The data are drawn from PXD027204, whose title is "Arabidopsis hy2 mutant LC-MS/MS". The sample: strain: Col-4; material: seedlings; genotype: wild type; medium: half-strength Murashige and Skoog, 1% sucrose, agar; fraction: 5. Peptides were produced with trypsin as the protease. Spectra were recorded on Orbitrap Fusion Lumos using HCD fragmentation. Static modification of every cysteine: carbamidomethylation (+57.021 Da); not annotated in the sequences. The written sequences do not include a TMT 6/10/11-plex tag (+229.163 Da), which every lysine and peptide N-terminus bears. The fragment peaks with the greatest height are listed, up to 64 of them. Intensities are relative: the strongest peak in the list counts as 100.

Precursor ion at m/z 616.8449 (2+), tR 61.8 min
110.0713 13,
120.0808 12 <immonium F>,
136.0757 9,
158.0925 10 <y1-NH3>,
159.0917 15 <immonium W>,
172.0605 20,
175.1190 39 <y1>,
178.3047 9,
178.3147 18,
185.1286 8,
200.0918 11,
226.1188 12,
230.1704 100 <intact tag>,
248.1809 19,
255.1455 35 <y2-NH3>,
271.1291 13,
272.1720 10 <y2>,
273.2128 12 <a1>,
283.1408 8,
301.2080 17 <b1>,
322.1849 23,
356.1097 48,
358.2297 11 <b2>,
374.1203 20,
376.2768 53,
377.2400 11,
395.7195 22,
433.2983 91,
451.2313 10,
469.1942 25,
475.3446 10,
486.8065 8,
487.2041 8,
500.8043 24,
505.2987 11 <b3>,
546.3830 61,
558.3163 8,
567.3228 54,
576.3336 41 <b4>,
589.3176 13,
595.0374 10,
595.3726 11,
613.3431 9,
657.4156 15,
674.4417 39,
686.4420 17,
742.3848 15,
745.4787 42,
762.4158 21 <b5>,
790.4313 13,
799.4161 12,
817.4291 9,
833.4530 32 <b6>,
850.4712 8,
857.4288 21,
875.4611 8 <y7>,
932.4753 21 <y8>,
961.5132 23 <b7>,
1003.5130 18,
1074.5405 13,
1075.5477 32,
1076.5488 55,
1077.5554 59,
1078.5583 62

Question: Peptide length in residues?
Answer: It has 9 residues.

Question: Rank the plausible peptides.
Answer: AGFAWAQPR [fairly high, 90%]

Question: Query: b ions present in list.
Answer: b1, b2, b3, b4, b5, b6 and b7.

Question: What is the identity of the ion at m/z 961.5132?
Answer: m/z 961.5132 is identified as b7, representing the first 7 residues (AGFAWAQ), charge 1+.

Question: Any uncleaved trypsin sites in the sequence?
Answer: None present.

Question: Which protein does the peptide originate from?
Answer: Probable pectinesterase/pectinesterase inhibitor 7 (PME7, Q9SRX4), residues 198 to 206; the same sequence is also encoded elsewhere (other genes: 3).